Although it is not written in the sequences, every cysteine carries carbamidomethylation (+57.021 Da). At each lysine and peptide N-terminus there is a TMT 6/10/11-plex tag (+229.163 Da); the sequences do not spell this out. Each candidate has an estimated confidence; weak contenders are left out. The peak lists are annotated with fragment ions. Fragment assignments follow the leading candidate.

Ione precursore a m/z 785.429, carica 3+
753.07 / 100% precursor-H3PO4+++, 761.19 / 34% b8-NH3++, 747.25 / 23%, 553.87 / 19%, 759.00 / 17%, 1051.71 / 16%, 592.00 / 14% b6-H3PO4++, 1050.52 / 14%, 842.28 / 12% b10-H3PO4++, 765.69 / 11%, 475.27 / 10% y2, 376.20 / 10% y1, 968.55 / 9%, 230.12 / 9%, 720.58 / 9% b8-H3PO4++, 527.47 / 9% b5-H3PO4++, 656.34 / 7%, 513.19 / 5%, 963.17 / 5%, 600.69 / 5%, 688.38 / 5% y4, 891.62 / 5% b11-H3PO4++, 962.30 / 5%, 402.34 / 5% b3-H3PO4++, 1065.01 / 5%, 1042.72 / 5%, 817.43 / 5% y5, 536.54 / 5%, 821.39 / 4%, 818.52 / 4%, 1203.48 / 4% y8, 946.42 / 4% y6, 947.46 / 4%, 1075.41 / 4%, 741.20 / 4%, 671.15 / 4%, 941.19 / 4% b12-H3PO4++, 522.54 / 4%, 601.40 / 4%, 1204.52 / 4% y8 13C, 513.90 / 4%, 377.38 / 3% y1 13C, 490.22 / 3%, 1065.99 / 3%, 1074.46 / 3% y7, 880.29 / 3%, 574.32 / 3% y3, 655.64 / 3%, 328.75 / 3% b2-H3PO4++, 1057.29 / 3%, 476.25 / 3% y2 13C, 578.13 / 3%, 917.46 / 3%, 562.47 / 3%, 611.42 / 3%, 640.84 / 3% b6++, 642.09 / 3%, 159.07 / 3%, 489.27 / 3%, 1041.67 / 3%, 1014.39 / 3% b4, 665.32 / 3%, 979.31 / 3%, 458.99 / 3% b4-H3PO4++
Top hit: KS(ph)FLHEQEENVVK (very high, 99%)
Modifications: phosphorylation on S2
Monoisotopic mass: 2353.2651 Da
Matched intensity: 52%
Protein match: Ras GTPase-activating-like protein IQGAP2 (IQGAP2, Q13576)
Species: Homo sapiens
Measured neutral mass: 2353.265 Da
Order taken from the database: K1-L4

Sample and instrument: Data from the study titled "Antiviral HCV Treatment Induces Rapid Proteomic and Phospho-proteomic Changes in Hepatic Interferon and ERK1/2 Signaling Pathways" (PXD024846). Taxon: Homo sapiens. The sample: material: liver biopsy; clinical group: chronic hepatitis C virus infection; treatment: before and after direct-acting antiviral therapy mixed in TMT plex. Spectra were acquired on Orbitrap Fusion. Fragment masses are of low resolution, good to about 0.5 m/z.